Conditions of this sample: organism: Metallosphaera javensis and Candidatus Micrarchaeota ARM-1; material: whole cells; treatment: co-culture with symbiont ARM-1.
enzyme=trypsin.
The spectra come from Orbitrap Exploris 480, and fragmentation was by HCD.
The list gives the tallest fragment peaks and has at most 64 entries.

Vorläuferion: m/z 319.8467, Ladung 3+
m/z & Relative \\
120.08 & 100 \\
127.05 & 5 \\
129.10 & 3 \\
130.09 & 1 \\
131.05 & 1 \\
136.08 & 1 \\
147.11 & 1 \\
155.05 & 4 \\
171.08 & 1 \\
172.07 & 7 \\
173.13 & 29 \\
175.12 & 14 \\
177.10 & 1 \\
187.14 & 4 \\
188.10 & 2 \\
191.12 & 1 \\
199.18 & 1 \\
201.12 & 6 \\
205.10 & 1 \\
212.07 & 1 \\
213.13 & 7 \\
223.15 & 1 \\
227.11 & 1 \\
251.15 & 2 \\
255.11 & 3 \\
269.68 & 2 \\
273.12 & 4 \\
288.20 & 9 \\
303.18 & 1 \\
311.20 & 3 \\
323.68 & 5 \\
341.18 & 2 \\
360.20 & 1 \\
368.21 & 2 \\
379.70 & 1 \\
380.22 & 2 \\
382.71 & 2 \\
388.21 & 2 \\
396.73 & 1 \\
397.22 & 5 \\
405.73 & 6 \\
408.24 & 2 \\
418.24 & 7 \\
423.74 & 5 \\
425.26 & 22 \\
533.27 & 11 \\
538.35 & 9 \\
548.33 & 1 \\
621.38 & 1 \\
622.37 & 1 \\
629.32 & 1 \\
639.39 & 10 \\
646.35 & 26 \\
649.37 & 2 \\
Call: NGTFLIHR
Confidence: 0.98
PTMs: none
Explained intensity: 62%
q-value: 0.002
Specificity: one end was not made by the enzyme
Peak identities:
175.12	y1 +R
425.26	y3 +IH
213.13	y3^2
538.35	y4 +L
269.68	y4^2
172.07	b2 +NG
273.12	b3 +T
533.27	b5 +FL
646.35	b6 +I
408.24	y3-NH3
155.05	b2-NH3
255.11	b3-H2O
629.32	b6-NH3
223.15	internal IH-CO
251.15	internal IH
120.08	immonium F